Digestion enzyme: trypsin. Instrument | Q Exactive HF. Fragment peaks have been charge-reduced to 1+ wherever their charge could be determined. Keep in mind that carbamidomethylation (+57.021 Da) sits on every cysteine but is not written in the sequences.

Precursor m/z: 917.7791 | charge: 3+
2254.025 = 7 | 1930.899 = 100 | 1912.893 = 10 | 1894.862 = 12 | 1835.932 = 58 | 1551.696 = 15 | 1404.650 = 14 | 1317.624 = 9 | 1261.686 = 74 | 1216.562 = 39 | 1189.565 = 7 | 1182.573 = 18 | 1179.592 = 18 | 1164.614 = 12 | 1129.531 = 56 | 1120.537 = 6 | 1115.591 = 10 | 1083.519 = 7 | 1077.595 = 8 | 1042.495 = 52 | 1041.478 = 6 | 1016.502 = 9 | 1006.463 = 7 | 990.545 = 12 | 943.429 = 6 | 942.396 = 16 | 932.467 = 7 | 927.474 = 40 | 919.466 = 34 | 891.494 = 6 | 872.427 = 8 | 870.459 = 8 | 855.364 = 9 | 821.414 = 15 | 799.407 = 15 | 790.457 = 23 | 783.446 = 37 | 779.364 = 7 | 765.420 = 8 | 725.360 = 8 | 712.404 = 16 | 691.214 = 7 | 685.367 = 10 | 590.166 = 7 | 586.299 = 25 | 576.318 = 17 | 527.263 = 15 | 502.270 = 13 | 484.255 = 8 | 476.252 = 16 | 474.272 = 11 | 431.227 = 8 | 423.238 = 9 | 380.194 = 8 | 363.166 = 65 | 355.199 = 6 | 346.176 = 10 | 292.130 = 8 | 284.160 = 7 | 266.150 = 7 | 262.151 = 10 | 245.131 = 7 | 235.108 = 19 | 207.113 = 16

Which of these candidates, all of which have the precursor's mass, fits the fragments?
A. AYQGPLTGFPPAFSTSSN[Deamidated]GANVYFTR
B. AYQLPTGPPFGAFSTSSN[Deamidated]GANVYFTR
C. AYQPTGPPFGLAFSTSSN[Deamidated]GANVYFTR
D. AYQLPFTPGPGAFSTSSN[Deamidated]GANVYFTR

It is D, AYQLPFTPGPGAFSTSSN[Deamidated]GANVYFTR. Count of matched b and y ions: 14 for A, 15 for B, 15 for C and 17 for D.

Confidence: strong
Peaks accounted for: 207.113: a2; 235.108: b2; 245.131: internal PF; 292.130: internal YQ; 346.176: internal PFT; 363.166: b3; 380.194: internal PGPGA; 423.238: y3; 476.252: b4; 502.270: internal YQLP; 527.263: internal PGPGAF; 586.299: y4; 685.367: y5; 799.407: y6; 821.414: b7; 870.459: y7; 927.474: y8; 1042.495: y9; 1129.531: y10; 1216.562: y11; 1317.624: y12; 1404.650: y13; 1551.696: y14; 1912.893: y19-H2O; 1930.899: y19